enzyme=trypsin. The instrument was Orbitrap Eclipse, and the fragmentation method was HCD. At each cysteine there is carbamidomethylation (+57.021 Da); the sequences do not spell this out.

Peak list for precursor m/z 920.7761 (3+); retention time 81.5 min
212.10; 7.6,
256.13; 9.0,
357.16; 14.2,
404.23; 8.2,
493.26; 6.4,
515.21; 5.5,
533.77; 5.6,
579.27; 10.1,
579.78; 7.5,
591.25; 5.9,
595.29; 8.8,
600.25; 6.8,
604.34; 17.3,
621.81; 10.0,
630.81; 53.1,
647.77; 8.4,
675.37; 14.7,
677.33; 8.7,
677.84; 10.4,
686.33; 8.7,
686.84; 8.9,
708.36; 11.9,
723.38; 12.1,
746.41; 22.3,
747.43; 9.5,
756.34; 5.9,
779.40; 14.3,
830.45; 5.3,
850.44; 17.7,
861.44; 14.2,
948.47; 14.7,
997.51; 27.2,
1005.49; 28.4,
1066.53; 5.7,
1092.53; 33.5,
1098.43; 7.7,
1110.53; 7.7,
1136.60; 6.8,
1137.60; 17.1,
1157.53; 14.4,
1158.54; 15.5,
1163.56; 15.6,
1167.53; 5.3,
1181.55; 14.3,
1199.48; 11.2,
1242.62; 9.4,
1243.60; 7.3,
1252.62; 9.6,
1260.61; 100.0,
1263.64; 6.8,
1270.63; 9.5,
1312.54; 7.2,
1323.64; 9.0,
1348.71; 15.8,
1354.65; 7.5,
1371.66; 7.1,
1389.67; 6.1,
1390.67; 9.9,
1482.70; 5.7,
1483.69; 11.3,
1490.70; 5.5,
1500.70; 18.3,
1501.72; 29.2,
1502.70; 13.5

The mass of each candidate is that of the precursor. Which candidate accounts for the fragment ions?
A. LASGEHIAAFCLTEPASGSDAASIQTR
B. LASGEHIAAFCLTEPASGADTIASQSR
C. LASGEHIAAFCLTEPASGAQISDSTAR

A
Series b and y, matched ions: 24 for A, 19 for B and 19 for C.

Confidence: 99%
Marked peaks: [(256.13, "int(PAS)"), (404.23, "y3"), (515.21, "int(PASGSD)"), (579.27, "b11²⁺"), (595.29, "b6"), (604.34, "y5"), (621.81, "y13-H2O²⁺"), (630.81, "y13²⁺"), (675.37, "y6"), (677.33, "b13-H2O²⁺"), (677.84, "b13-H2O²⁺ iso1"), (686.33, "b13²⁺"), (686.84, "b13²⁺ iso1"), (708.36, "b7"), (746.41, "y7"), (779.40, "b8"), (850.44, "b9"), (861.44, "y8"), (948.47, "y9"), (997.51, "b10"), (1005.49, "y10"), (1092.53, "y11"), (1157.53, "b11"), (1158.54, "b11 iso1"), (1163.56, "y12"), (1242.62, "y13-H2O"), (1243.60, "y13-NH3"), (1252.62, "b12-H2O"), (1260.61, "y13"), (1270.63, "b12"), (1371.66, "b13"), (1389.67, "y14"), (1390.67, "y14 iso1"), (1482.70, "b14-H2O"), (1490.70, "y15"), (1500.70, "b14")]